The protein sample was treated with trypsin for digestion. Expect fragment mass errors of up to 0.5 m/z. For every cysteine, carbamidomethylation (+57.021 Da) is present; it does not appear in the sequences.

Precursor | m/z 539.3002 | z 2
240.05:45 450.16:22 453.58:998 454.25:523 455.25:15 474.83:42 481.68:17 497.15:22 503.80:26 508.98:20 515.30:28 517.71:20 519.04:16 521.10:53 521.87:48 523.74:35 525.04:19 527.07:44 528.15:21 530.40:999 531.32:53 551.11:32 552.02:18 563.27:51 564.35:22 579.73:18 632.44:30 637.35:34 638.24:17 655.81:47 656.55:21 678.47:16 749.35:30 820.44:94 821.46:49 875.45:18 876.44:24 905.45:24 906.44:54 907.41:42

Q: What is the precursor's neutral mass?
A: The calculation (m/z − 1.00728) × 2 returns 1076.586 Da.

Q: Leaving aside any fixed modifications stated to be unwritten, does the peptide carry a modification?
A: No reportable modification.

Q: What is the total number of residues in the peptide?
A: 10 residues long.

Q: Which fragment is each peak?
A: 450.16 is y4; 563.27 is y5 +I; 749.35 is y7 +AD; 820.44 is y8 +A; 474.83 is y9^2+ +K; 515.30 is b5; 240.05 is b2-H2O; 497.15 is b5-H2O; 530.40 is precursor-H2O^2+; 564.35 is y5 isotope; 821.46 is y8 isotope

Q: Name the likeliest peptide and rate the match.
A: EKAADIGFVK
Estimated probability: 0.99
Other contenders: nothing close